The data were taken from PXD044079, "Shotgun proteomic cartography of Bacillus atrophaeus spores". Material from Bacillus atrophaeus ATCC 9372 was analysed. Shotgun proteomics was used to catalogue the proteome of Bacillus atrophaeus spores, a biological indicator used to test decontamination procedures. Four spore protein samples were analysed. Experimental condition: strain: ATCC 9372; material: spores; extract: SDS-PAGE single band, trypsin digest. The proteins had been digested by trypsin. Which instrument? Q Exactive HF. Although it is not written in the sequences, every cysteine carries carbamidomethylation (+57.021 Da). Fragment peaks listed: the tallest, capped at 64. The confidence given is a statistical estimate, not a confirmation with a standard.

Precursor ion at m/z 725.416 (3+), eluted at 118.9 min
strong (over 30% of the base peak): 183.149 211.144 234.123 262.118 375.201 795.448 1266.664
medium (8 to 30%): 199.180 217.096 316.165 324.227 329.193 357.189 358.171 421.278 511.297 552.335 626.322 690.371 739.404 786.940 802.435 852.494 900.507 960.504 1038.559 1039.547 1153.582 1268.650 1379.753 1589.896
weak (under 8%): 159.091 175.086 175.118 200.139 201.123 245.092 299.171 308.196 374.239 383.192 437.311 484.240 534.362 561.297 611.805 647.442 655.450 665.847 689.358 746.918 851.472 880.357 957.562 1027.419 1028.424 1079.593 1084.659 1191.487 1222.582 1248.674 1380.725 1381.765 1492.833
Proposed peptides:
1. NFIPIPLILDGEILDHNLK: 0.90
Modified residues: none; Calculated mass: 2173.2147 Da; Intensity explained: 75%; Bond coverage: 13 of 18; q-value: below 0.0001; From protein: DUF421 domain-containing protein (BATR1942_04205, A0ABM5LVA9); Organism: Bacillus atrophaeus; Measured neutral mass: 2173.226 Da
Ions assigned:
mz,ion
183.15,internal IP-CO
211.14,internal IP
234.12,a2
245.09,b2-NH3
262.12,b2
308.20,internal PIP
324.23,internal IPI
357.19,b3-H2O
358.17,b3-NH3
374.24,y3
375.20,b3
421.28,internal IPIP
437.31,internal IPLI
511.30,y4
534.36,internal PIPLI
552.34,internal PLILD
626.32,y5
690.37,y12 2+
739.40,y6
746.92,y13 2+
786.94,y14-NH3 2+
795.45,y14 2+
852.49,y7
900.51,y16 2+
1038.56,y9
1153.58,y10
1248.67,y11-H2O
1266.66,y11
1379.75,y12
1492.83,y13
1589.90,y14